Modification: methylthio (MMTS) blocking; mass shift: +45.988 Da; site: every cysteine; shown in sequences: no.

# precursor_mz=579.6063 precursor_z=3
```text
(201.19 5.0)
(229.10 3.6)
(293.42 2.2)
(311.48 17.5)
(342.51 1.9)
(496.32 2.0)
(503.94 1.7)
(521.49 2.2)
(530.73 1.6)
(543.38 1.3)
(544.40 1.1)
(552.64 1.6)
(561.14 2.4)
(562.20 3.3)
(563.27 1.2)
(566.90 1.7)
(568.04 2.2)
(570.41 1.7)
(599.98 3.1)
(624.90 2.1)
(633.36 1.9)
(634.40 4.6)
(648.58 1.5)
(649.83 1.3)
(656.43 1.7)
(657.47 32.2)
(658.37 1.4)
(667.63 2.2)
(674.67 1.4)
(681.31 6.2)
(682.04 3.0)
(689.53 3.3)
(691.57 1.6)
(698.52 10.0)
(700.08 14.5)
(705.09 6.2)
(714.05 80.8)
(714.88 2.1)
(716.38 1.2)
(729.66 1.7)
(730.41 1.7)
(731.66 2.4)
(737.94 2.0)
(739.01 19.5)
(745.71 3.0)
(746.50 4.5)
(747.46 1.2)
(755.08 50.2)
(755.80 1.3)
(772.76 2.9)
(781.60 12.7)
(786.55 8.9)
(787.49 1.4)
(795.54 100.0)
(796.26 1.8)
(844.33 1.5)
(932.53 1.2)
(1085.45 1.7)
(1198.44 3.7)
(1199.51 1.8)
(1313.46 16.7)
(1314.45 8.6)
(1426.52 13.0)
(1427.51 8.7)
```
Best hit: DIIQYIADHEDIYE, firm, 99%
Modified residues: none
Precursor error: +1.7 ppm
Bonds covered: 7 of 13
Organism: Bemisia tabaci
Peak labels: [(201.19, "a2+"), (229.10, "b2+"), (599.98, "b10++"), (634.40, "y10++"), (657.47, "b11++"), (698.52, "y11++"), (714.05, "b12++"), (745.71, "y12-H2O++"), (755.08, "y12++"), (786.55, "b13-H2O++"), (795.54, "b13++"), (1198.44, "b10+"), (1199.51, "b10+ isotope"), (1313.46, "b11+"), (1314.45, "b11+ isotope"), (1426.52, "b12+"), (1427.51, "b12+ isotope")]

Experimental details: Sample species: Bemisia tabaci. Recorded for this sample: material: whole adult insects; medium: cotton seedlings. Proteins were proteolysed with trypsin. Instrument: LTQ Orbitrap Velos. Fragment masses are of low resolution, good to about 0.5 m/z.